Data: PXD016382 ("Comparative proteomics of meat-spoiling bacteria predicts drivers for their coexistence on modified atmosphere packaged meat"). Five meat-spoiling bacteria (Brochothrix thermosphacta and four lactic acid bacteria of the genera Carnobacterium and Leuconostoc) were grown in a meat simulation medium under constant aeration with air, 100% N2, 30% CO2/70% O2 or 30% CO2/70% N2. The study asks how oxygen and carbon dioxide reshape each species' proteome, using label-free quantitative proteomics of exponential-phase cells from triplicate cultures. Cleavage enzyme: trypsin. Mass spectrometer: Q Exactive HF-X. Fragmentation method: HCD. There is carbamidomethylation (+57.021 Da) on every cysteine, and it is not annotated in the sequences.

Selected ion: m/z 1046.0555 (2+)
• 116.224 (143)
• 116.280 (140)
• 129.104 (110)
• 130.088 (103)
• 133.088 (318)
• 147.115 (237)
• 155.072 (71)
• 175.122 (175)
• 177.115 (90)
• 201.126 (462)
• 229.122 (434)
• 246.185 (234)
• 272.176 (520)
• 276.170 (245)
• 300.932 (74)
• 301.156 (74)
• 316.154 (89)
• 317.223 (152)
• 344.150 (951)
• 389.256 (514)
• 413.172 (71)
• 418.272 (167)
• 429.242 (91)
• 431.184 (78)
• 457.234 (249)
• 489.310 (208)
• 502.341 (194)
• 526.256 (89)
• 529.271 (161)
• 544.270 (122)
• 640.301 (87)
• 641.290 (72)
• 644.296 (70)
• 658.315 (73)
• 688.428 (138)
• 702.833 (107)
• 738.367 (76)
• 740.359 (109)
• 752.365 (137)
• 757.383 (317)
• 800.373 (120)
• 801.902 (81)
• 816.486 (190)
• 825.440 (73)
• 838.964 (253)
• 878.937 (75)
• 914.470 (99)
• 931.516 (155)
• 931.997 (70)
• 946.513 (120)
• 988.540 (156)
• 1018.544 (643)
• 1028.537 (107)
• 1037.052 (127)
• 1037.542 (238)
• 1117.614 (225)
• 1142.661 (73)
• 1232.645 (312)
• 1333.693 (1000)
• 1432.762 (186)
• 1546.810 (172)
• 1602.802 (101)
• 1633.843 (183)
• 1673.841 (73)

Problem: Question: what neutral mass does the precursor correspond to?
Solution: Take the m/z, subtract 1.00728, multiply what remains by 2, and you get 2090.096 Da.

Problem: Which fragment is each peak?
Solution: {"y1 +K": 147.115, "y2 +V": 246.185, "y3 +A": 317.223, "y4 +T": 418.272, "y5 +A": 489.310, "y15(2+)": 838.964, "y17(2+) +AD": 931.997, "y18(2+) +I": 988.540, "b2 +DI": 229.122, "b12(2+)": 702.833, "b13(2+) +V": 752.365, "b14 +V": 1602.802, "b14(2+)": 801.902, "b15 +A": 1673.841, "y1-H2O": 129.104, "y1-NH3": 130.088, "b16-H2O(2+)": 878.937, "a2": 201.126, "prec-H2O(2+)": 1037.052, "prec-NH3(2+)": 1037.542}

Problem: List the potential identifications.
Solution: DIADNYQEALRDVVATAVK
Conf.: very high
Probably co-isolated: DIDLSNVTDVSDQWILTR, charge 2, m/z 1045.54; its peaks: y1 175.122, y2 276.170, b3 344.150, y3 389.256, b4 457.234, y4 502.341, b5 544.270, b6 658.315, y5 688.428, b7 757.383, y6 816.486, y7 931.516, y8 1018.544, y9 1117.614, y10 1232.645, y11 1333.693, y12 1432.762, y13 1546.810, y14 1633.843